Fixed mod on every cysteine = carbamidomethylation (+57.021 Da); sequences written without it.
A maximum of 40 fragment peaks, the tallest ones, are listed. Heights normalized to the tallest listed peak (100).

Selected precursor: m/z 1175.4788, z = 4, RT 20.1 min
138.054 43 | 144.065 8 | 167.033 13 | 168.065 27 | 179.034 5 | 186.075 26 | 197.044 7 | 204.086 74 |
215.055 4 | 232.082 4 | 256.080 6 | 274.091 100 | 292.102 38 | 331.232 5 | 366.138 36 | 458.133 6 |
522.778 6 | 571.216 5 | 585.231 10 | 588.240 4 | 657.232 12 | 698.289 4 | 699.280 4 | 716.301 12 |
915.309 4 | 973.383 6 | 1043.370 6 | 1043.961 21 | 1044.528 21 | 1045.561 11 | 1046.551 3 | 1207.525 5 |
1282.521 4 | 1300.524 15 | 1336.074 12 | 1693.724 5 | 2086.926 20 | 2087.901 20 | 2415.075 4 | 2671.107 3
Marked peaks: nothing assigned
Sequences that fit: not identified
Measured neutral mass: 4697.886 Da

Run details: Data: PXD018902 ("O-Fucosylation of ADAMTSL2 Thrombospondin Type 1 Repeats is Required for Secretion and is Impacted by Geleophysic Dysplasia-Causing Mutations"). The specimen is from Mus musculus. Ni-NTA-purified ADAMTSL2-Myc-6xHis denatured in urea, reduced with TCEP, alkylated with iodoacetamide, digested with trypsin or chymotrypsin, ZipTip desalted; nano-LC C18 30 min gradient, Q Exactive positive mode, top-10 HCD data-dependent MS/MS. Experimental condition: strain: HEK293T (expression host); material: purified recombinant ADAMTSL2-Myc-6xHis protein. Proteins were subjected to digestion with trypsin. Acquired on Q Exactive with HCD.